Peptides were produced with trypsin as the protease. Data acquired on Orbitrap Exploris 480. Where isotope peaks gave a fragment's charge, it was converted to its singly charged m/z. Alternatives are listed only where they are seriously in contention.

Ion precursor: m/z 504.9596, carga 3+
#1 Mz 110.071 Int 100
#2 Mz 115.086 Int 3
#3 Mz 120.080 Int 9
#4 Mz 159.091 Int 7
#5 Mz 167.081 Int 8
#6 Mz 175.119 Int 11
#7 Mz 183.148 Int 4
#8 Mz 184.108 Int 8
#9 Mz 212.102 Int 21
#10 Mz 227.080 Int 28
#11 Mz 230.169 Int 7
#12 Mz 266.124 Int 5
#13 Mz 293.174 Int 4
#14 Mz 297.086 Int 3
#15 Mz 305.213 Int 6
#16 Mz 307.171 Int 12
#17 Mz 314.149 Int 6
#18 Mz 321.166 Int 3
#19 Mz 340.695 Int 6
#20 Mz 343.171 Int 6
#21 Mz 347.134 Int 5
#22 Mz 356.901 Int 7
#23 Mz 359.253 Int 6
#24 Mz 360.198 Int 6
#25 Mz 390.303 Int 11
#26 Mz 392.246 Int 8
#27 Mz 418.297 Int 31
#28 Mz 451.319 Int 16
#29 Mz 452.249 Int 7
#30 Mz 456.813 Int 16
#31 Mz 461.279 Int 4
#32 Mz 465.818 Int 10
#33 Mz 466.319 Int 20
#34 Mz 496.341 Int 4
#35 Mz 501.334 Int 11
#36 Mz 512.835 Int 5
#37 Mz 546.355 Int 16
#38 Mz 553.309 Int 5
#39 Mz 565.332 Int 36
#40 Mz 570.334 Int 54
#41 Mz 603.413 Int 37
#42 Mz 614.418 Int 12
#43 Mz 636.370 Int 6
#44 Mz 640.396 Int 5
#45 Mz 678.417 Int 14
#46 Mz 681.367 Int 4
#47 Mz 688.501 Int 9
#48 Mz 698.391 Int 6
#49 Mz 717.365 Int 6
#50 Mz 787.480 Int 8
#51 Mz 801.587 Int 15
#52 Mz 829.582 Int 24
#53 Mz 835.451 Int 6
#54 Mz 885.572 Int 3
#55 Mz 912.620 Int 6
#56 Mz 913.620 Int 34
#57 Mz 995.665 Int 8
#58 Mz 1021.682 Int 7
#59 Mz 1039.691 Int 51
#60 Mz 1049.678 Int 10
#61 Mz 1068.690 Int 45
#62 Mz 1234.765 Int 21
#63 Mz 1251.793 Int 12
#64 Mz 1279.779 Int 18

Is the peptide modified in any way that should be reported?
Yes. The peptide carries the following: a TMTpro tag on the N-terminus and oxidation on M2.

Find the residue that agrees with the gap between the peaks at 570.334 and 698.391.
Subtraction gives 128.057, which matches the residue mass of glutamine (Q) (128.059).

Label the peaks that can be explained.
Imm-H at 110.071, y1 at 175.119, cleaved tag at 305.213, y4-NH3 at 343.171, y4 at 360.198, a1 at 390.303, b1 at 418.297, b2-CH4SO at 501.334, y6-NH3 at 553.309, b2 at 565.332, y6 at 570.334, b3-CH4SO at 614.418, b3 at 678.417, y7-NH3 at 681.367, y7 at 698.391, y8 at 835.451

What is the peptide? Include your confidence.
(+304.21)-IM(+15.99)IHQPLGGAR [confident, 99%]

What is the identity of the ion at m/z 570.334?
m/z 570.334 corresponds to y6, i.e. the last 6 residues (PLGGAR), charge 1+.